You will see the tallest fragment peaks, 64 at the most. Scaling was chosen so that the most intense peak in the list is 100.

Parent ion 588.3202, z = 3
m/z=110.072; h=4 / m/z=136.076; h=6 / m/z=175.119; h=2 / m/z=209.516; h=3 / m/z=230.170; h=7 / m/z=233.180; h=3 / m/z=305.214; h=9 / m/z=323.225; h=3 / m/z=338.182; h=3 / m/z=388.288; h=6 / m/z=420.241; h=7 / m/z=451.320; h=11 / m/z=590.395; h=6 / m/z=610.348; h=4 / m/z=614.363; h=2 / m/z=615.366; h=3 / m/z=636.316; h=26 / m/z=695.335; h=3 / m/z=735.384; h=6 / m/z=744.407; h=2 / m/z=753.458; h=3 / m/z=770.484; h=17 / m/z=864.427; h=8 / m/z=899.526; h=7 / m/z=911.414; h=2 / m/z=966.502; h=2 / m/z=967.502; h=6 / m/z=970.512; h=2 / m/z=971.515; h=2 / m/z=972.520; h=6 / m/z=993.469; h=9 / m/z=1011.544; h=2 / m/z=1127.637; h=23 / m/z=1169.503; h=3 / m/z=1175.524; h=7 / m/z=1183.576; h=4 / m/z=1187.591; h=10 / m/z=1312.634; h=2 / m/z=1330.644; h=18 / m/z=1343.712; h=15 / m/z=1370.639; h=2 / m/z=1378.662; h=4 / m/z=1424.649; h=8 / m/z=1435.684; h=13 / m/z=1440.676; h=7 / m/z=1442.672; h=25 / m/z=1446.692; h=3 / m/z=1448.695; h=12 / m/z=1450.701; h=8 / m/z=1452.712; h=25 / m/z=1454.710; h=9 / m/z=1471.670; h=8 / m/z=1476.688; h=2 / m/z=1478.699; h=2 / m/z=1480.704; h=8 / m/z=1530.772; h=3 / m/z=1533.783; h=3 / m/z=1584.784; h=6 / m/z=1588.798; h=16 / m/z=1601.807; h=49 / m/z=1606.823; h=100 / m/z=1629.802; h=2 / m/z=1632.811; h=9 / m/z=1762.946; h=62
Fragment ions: 136.076: imm(Y), 305.214: intact tag, 420.241: b1, 451.320: y1, 590.395: y2-NH3, 636.316: b3, 735.384: b4, 753.458: y3-NH3, 770.484: y3, 864.427: b5, 899.526: y4, 993.469: b6, 1011.544: y5-NH3, 1127.637: y6, 1312.634: b8, 1343.712: y8, 1762.946: p
Likeliest peptide: [TMTpro]-DTDVEEYRK[TMTpro] - almost certain, 99%
Mods: a TMTpro tag on the N-terminus and a TMTpro tag on K9 | Formula: C64[13C]14H125N15[15N]4O26 | Calculated mass: 1761.9394 Da | Explained intensity: 34% | Protein: Nucleoprotein TPR (TPR, A0A9F2WJ05)

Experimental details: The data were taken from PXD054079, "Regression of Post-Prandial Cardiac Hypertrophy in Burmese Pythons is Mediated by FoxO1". The sample was obtained from Python bivittatus. Sample conditions: material: heart ventricle tissue; mixed: pooled feeding timepoints (TMT multiplex). Digested with trypsin. The instrument was Q Exactive HF-X. Fragments with a clear isotope pattern were recalculated as singly charged ions.